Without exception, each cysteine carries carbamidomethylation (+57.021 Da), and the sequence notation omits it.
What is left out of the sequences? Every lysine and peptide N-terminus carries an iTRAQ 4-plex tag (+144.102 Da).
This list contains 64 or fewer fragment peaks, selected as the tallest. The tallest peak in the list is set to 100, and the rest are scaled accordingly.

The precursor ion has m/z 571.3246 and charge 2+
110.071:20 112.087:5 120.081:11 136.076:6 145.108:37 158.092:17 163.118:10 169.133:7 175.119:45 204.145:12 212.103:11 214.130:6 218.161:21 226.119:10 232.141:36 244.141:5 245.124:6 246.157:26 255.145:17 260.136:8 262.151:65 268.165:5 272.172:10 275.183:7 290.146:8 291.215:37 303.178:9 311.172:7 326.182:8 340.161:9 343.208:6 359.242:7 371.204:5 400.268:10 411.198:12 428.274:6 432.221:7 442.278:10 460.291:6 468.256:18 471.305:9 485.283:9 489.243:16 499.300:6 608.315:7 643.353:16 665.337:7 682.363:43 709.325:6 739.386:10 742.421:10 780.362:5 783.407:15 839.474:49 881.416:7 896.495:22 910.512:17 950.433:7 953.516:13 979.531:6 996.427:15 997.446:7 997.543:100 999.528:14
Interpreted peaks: 175.119 is y1; 682.363 is y6; 145.108 is intact tag; 246.157 is b1; 896.495 is y8; 218.161 is a1; 158.092 is y1-NH3; 255.145 is y2-NH3; 783.407 is y7; 411.198 is int(PQNA); 272.172 is y2; 442.278 is b3-H2O; 340.161 is int(PQN); 326.182 is y3-NH3; 359.242 is b2; 665.337 is y6-NH3; 460.291 is b3; 343.208 is y3; 112.087 is imm(R-NH3)
Candidate: TITPQNAPR
P(correct): 0.99
Modified residues: only the fixed ones
Calculated monoisotopic mass: 1140.6373 Da
Explained intensity: 33%
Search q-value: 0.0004
Protein's organism: Mus musculus
Order taken from the database: P4-N6

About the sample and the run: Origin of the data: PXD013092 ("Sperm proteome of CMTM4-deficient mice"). Sample species: Mus musculus. The sample: material: sperm; itraq mix: Cmtm4 knockout and wild type. Protease used: trypsin. Measured on Q Exactive.